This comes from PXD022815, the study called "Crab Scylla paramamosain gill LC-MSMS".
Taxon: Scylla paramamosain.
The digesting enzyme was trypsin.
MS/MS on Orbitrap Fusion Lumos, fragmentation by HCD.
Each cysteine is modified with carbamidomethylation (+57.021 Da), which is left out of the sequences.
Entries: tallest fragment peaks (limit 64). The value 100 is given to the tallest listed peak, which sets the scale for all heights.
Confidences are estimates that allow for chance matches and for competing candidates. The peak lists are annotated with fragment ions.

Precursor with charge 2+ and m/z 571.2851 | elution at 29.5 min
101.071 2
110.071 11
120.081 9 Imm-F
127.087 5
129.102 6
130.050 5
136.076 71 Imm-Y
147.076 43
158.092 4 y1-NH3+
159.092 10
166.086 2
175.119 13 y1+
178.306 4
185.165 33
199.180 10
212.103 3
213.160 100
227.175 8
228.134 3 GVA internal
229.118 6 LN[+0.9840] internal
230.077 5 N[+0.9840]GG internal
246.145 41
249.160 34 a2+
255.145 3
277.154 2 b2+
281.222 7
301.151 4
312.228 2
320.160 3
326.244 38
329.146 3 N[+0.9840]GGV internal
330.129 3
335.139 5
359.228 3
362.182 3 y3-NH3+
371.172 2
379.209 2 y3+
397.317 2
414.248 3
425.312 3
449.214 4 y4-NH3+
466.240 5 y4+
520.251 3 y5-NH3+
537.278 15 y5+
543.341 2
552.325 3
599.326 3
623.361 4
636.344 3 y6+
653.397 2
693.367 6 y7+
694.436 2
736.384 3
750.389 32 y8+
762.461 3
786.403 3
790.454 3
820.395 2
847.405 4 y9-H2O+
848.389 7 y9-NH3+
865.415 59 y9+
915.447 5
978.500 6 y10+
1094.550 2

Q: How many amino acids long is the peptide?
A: Residue count: 11.

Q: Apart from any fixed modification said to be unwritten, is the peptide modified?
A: Yes (deamidation on N3).

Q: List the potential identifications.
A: YLN[+0.9840]GGVASGFR 99%

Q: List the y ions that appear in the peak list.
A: y1, y3, y4, y5, y6, y7, y8, y9 and y10.